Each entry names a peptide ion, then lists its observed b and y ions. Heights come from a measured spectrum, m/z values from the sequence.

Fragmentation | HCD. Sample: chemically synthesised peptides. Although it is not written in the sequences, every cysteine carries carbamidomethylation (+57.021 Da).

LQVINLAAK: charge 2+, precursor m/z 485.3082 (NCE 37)
147.113, 220 "y1" / 218.150, 340 "y2" / 242.150, 999 "b2" / 289.187, 490 "y3" / 315.203, 20 "y6++" / 341.218, 370 "b3" / 402.271, 310 "y4" / 516.314, 490 "y5"
568.345, 20 "b5" / 629.398, 519 "y6" / 728.466, 609 "y7" / 856.525, 60 "y8"

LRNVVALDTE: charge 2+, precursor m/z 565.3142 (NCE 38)
148.060, 869 "y1" / 249.108, 859 "y2" / 270.192, 90 "b2" / 291.690, 40 "b5++" / 327.208, 30 "b6++" / 364.135, 50 "y3" / 384.235, 130 "b3" / 483.304, 330 "b4"
582.372, 569 "b5" / 653.409, 999 "b6" / 766.493, 360 "b7" / 881.520, 909 "b8" / 982.568, 40 "b9"

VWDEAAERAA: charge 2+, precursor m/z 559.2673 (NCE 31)
286.155, 290 "b2" / 317.193, 40 "y3" / 401.182, 110 "b3" / 446.236, 100 "y4" / 509.733, 40 "y9++" / 517.273, 200 "y5" / 530.225, 20 "b4" / 588.310, 230 "y6"
672.299, 30 "b6" / 717.353, 220 "y7" / 832.380, 999 "y8" / 1018.459, 130 "y9"

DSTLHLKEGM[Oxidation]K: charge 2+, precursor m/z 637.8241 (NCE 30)
147.113, 480 "y1" / 203.066, 70 "b2" / 294.148, 60 "y2" / 304.114, 320 "b3" / 351.170, 380 "y3" / 417.198, 80 "b4" / 429.729, 629 "y7++" / 480.212, 290 "y4"
486.271, 320 "y8++" / 536.795, 350 "y9++" / 554.257, 679 "b5" / 564.771, 120 "b10++" / 580.311, 729 "y10++" / 608.307, 440 "y5" / 667.341, 500 "b6" / 721.391, 679 "y6"
795.436, 180 "b7" / 858.450, 999 "y7" / 924.479, 190 "b8" / 971.534, 200 "y8" / 981.500, 60 "b9" / 1128.535, 200 "b10"

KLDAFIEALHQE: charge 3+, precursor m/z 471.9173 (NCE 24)
148.060, 70 "y1" / 276.119, 40 "y2" / 299.153, 70 "y5++" / 344.705, 40 "b6++" / 357.213, 20 "b3" / 363.674, 40 "y6++" / 409.226, 60 "b7++" / 413.178, 180 "y3"
420.217, 70 "y7++" / 428.250, 120 "b4" / 444.745, 20 "b8++" / 526.262, 210 "y4" / 575.319, 999 "b5" / 597.299, 450 "y5" / 633.846, 20 "b11++" / 688.403, 340 "b6"
726.342, 490 "y6" / 817.445, 100 "b7" / 839.426, 30 "y7" / 888.483, 20 "b8"

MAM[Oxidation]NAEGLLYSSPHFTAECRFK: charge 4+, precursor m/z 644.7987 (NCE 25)
147.113, 57 "y1" / 203.085, 43 "b2" / 350.120, 29 "b3" / 431.545, 14 "y10+++" / 464.163, 57 "b4" / 489.566, 29 "y12+++" / 535.200, 71 "b5" / 543.921, 100 "y13+++"
581.615, 100 "y14+++" / 598.287, 71 "y9++" / 610.313, 29 "y4" / 619.310, 29 "y15+++" / 638.317, 43 "y16+++" / 646.814, 214 "y10++" / 664.243, 43 "b6" / 690.330, 185 "y11++"
721.264, 257 "b7" / 733.846, 585 "y12++" / 792.037, 14 "y20+++" / 810.393, 29 "y6" / 815.378, 999 "y13++" / 834.348, 314 "b8" / 871.920, 457 "y14++" / 911.440, 43 "y7"
919.416, 29 "b17++" / 947.432, 86 "b9" / 956.972, 71 "y16++" / 1021.494, 29 "y17++" / 1057.012, 29 "y18++" / 1058.509, 29 "y8"

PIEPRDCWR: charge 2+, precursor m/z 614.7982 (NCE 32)
175.119, 150 "y1" / 211.144, 170 "b2" / 340.187, 110 "b3" / 361.198, 30 "y2" / 445.208, 999 "y6++" / 509.730, 30 "y7++" / 521.229, 240 "y3" / 566.272, 20 "y8++"
636.256, 60 "y4" / 708.367, 160 "b6" / 868.398, 20 "b7" / 889.410, 30 "y6" / 1054.477, 40 "b8"

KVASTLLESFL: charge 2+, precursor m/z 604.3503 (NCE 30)
132.102, 619 "y1" / 279.170, 729 "y2" / 299.208, 100 "b3" / 357.231, 100 "b7++" / 366.202, 100 "y3" / 386.240, 100 "b4" / 421.753, 140 "b8++" / 487.287, 140 "b5"
600.372, 709 "b6" / 713.456, 679 "b7" / 842.498, 749 "b8" / 929.530, 999 "b9" / 1076.599, 380 "b10"

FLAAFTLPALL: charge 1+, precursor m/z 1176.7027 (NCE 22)
403.234, 30 "b4" / 413.276, 300 "y4" / 526.360, 130 "y5" / 550.302, 50 "b5" / 627.408, 60 "y6" / 651.350, 300 "b6" / 764.434, 999 "b7" / 774.476, 50 "y7"
845.513, 30 "y8" / 861.487, 40 "b8" / 916.550, 20 "y9" / 932.524, 170 "b9" / 1045.608, 320 "b10"

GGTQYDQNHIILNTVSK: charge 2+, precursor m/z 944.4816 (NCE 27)
147.113, 140 "y1" / 216.098, 80 "b3" / 234.145, 999 "y2" / 333.213, 340 "y3" / 434.261, 160 "y4" / 507.220, 90 "b5" / 548.304, 719 "y5" / 661.388, 959 "y6"
691.375, 170 "y12++" / 750.305, 100 "b7" / 772.907, 410 "y13++" / 774.472, 929 "y7" / 778.379, 450 "b14++" / 836.936, 150 "y14++" / 887.556, 340 "y8" / 1001.407, 450 "b9"
1024.615, 310 "y9" / 1114.491, 749 "b10" / 1138.658, 300 "y10" / 1227.575, 999 "b11" / 1266.716, 320 "y11" / 1340.659, 450 "b12" / 1381.743, 450 "y12" / 1454.702, 290 "b13"
1544.807, 380 "y13" / 1654.818, 310 "b15"

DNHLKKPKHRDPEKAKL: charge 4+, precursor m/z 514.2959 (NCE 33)
132.102, 250 "y1" / 230.077, 83 "b2" / 343.216, 333 "y6++" / 367.136, 333 "b3" / 368.709, 166 "b6++" / 440.258, 333 "y11+++" / 457.253, 999 "b11+++" / 480.220, 166 "b4"
481.283, 250 "b8++" / 482.956, 166 "y12+++" / 525.654, 166 "y13+++" / 547.309, 250 "y9++" / 563.349, 416 "y14+++" / 598.996, 83 "b15+++" / 609.035, 500 "y15+++" / 641.694, 416 "b16+++"
659.883, 500 "y11++" / 685.424, 333 "y6"

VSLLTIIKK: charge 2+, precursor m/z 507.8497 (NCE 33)
147.113, 320 "y1" / 187.108, 599 "b2" / 275.208, 450 "y2" / 300.192, 230 "b3" / 301.715, 20 "y5++" / 358.257, 80 "y6++" / 388.292, 270 "y3" / 414.799, 330 "y7++"
458.315, 480 "y8++" / 501.376, 210 "y4" / 514.324, 40 "b5" / 602.424, 999 "y5" / 627.408, 20 "b6" / 715.508, 859 "y6" / 828.592, 579 "y7" / 915.624, 719 "y8"

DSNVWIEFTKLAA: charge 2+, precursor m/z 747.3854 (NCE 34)
161.092, 210 "y2" / 203.066, 170 "b2" / 274.176, 50 "y3" / 317.109, 999 "b3" / 402.271, 290 "y4" / 416.178, 759 "b4" / 503.319, 160 "y5" / 602.257, 320 "b5"
650.387, 100 "y6" / 715.341, 100 "b6" / 779.430, 170 "y7" / 844.384, 60 "b7" / 892.514, 130 "y8" / 991.452, 20 "b8" / 1078.593, 160 "y9" / 1092.500, 30 "b9"
1177.662, 10 "y10" / 1333.679, 20 "b11"